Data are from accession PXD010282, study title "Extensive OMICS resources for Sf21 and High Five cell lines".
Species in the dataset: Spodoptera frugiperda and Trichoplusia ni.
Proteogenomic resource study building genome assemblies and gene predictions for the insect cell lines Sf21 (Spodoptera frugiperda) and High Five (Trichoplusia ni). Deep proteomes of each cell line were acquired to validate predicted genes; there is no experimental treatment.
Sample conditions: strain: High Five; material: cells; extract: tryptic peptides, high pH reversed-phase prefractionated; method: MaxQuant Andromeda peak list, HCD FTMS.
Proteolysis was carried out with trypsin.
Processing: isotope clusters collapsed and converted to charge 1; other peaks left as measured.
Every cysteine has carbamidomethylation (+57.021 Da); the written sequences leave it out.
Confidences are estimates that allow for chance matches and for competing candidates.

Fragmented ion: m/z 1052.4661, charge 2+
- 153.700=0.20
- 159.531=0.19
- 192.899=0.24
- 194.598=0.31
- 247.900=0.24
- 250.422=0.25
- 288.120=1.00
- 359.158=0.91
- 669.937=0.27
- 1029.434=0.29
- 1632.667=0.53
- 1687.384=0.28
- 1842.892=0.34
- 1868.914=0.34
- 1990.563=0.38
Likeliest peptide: TDAAILEEMEEMHQEAEK 0.60
Neutral mass: 2102.918 Da
Peak annotations: 288.120 -> b3 | 359.158 -> b4 | 1632.667 -> y13